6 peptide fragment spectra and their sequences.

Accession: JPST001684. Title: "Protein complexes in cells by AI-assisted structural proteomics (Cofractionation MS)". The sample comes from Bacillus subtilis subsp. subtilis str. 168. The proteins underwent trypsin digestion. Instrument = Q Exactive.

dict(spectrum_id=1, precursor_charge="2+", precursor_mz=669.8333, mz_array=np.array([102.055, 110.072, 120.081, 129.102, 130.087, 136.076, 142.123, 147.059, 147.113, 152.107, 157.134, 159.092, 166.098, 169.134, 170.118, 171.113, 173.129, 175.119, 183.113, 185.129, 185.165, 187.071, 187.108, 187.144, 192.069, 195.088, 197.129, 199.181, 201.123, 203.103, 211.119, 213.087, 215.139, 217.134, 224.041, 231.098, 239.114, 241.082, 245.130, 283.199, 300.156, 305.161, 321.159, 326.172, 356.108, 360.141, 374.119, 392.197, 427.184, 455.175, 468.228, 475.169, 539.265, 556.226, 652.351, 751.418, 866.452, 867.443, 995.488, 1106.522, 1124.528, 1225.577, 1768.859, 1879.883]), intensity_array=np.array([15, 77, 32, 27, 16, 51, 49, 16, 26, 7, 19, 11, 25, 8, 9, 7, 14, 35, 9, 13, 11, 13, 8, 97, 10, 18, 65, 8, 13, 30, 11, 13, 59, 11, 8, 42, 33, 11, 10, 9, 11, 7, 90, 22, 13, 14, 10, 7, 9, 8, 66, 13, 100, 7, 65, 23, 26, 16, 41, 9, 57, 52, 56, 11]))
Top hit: ITEEDVIAFC[+71.0371]K (very likely)
Protein match: Putative acyl--CoA ligase YdaB (ydaB, P96575)
Position in protein: 456-466
Matched peaks: 147.113 y1; 321.159 y2; 468.228 y3; 539.265 y4; 652.351 y5; 751.418 y6; 866.452 y7; 995.488 y8; 1124.528 y9; 1225.577 y10; 215.139 b2; 129.102 y1-H2O; 130.087 y1-NH3; 1106.522 y9-H2O; 197.129 b2-H2O; 326.172 b3-H2O; 187.144 a2; 157.134 IA-CO internal; 185.129 IA internal; 203.103 TE-CO internal; 213.087 TE-H2O internal; 231.098 TE internal; 356.108 EED-H2O internal; 360.141 TEE internal; 374.119 EED internal; 475.169 TEED internal; 102.055 imm(E); 120.081 imm(F)

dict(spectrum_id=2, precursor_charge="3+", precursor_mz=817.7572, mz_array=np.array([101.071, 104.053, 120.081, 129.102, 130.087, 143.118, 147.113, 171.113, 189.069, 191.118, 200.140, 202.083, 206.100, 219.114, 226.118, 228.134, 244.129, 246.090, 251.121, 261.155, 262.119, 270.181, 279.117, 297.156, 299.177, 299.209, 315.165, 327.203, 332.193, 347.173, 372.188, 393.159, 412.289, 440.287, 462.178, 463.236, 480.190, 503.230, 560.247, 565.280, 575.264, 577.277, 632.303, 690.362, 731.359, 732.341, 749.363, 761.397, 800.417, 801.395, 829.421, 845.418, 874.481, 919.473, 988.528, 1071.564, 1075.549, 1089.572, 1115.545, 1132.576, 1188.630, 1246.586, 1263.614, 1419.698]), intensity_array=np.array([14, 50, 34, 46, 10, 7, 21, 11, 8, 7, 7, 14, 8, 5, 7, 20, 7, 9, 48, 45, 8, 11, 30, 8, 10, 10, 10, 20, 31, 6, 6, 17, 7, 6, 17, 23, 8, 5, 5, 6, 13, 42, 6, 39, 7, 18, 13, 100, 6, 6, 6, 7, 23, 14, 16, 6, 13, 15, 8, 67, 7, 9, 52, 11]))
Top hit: MFNSIGVIGLGVMGSNIALNMANK (near certain)
Elemental formula: C106H179N29O31S3
Backbone bonds with an ion: 19 of 23
Protein match: 6-phosphogluconate dehydrogenase, NAD(+)-dependent, decarboxylating (gntZ, P12013)
Position in protein: 1-24
Matched peaks: 147.113 y1; 261.155 y2; 332.193 y3; 463.236 y4; 577.277 y5; 690.362 y6; 761.397 y7; 874.481 y8; 988.528 y9; 1075.549 y10; 1132.576 y11; 1263.614 y12; 632.303 y12^2+; 1419.698 y14; 279.117 b2; 393.159 b3; 480.190 b4; 749.363 b7; 919.473 b9; 1089.572 b11; 1188.630 b12; 129.102 y1-H2O; 130.087 y1-NH3; 244.129 y2-NH3; 315.165 y3-NH3; 560.247 y5-NH3; 1115.545 y11-NH3; 1246.586 y12-NH3; 462.178 b4-H2O; 575.264 b5-H2O; 731.359 b7-H2O; 732.341 b7-NH3; 845.418 b8-NH3; 1071.564 b11-H2O; 251.121 a2; 143.118 IG-CO internal; 171.113 IG internal; 189.069 MG internal; 200.140 NI-CO internal; 202.083 NS internal; 228.134 NI internal; 246.090 NM internal; 262.119 FN internal; 270.181 IGV internal; 327.203 GVIG internal; 372.188 NSIG internal; 104.053 imm(M); 120.081 imm(F)

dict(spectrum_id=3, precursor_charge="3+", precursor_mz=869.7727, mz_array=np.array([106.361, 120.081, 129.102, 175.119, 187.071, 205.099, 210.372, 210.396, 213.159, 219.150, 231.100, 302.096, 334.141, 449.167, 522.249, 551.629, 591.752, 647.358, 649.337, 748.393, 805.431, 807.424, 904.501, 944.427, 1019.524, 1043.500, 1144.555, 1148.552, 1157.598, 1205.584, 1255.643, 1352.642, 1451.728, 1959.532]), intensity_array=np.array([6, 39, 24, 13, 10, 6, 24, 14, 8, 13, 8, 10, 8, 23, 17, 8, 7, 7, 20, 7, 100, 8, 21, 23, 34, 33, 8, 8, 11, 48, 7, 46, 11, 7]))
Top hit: TELKNDENVLVFGEDVGVNGGVFR (near certain)
Elemental formula: C114H179N31O39
Backbone bonds with an ion: 12 of 23
Protein match: Pyruvate dehydrogenase E1 component subunit beta (pdhB, P21882)
Position in protein: 16-39
Matched peaks: 175.119 y1; 649.337 y6; 805.431 y8; 904.501 y9; 1019.524 y10; 1148.552 y11; 1205.584 y12; 1352.642 y13; 1451.728 y14; 231.100 b2; 944.427 b8; 1043.500 b9; 522.249 b9^2+; 1255.643 b11; 187.071 GE internal; 213.159 VL internal; 302.096 GED internal; 334.141 FGE internal; 449.167 FGED internal; 120.081 imm(F)

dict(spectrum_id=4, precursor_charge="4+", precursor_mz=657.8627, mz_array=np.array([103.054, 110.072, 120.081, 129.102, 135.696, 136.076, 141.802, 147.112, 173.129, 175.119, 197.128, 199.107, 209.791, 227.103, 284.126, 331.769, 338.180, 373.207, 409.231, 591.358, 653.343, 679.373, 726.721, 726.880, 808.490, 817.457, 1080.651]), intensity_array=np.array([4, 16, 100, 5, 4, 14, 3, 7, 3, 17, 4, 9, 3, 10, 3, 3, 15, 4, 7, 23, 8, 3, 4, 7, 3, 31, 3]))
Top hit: TVHLIDLRNDQFVLFPEGFVLR (very likely)
Elemental formula: C123H190N32O32
Backbone bonds with an ion: 8 of 21
Protein match: Transcriptional dual regulator GltC (gltC, P20668)
Position in protein: 181-202
Matched peaks: 175.119 y1; 591.358 y5; 817.457 y7; 409.231 y7^2+; 726.721 y18^3+; 338.180 b3; 679.373 b6; 653.343 b11^2+; 726.880 b12^2+; 173.129 a2; 199.107 PE-CO internal; 227.103 PE internal; 110.072 imm(H); 120.081 imm(F)

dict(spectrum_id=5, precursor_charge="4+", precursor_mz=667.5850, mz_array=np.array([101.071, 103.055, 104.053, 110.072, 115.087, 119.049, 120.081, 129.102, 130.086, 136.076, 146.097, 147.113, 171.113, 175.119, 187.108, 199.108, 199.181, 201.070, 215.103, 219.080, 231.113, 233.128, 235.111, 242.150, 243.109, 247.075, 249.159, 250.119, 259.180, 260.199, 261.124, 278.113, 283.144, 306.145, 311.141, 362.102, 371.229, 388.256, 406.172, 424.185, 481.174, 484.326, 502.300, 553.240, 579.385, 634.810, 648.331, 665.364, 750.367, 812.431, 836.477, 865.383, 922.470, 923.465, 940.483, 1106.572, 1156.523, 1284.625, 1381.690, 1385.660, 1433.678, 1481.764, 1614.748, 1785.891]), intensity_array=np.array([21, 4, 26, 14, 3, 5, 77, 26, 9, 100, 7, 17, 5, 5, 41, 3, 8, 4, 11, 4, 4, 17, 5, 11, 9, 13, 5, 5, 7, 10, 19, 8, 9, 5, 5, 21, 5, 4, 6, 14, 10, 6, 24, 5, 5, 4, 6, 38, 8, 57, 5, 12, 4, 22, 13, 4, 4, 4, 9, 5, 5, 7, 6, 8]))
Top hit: MDDFKLDKPTPYYLQFYNQLK (near certain)
Elemental formula: C126H183N27O35S
Backbone bonds with an ion: 11 of 20
Protein match: Uncharacterized HTH-type transcriptional regulator YdhC (ydhC, O05494)
Position in protein: 1-21
Matched peaks: 147.113 y1; 260.199 y2; 388.256 y3; 502.300 y4; 665.364 y5; 812.431 y6; 940.483 y7; 247.075 b2; 362.102 b3; 865.383 b7; 1614.748 b13; 129.102 y1-H2O; 130.086 y1-NH3; 371.229 y3-NH3; 648.331 y5-NH3; 923.465 y7-NH3; 424.185 b7-H2O^2+; 1433.678 b12-H2O; 219.080 a2; 171.113 PT-CO internal; 199.108 PT internal; 233.128 PY-CO internal; 242.150 LQ internal; 243.109 NQ internal; 250.119 YN-CO internal; 261.124 PY internal; 278.113 YN internal; 283.144 FY-CO internal; 311.141 FY internal; 406.172 YNQ internal; 553.240 QFYN internal; 101.071 imm(Q); 104.053 imm(M); 120.081 imm(F); 136.076 imm(Y)

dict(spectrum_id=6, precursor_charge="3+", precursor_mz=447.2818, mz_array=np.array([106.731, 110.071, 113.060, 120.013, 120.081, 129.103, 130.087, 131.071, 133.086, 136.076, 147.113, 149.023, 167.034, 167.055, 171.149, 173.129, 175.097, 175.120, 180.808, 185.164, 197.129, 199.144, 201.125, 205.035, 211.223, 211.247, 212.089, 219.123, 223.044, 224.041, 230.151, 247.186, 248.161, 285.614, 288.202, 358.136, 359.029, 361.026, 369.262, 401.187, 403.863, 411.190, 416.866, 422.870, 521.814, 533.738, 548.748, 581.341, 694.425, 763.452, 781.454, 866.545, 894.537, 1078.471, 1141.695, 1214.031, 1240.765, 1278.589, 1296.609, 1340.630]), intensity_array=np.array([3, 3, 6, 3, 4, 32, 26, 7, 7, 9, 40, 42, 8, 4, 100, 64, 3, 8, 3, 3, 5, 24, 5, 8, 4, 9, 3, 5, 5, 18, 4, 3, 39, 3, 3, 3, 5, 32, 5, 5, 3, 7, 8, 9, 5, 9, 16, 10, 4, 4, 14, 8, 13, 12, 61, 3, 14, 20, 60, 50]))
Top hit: VVVLRPDLSLTK (very likely)
Elemental formula: C61H110N16O17
Backbone bonds with an ion: 5 of 11
Protein match: Chorismate mutase AroH (aroH, P19080)
Position in protein: 112-123
Matched peaks: 147.113 y1; 248.161 y2; 521.814 y9^2+; 1141.695 y10; 1240.765 y11; 199.144 b2; 129.103 y1-H2O; 130.087 y1-NH3; 230.151 y2-H2O; 171.149 a2; 369.262 VLR internal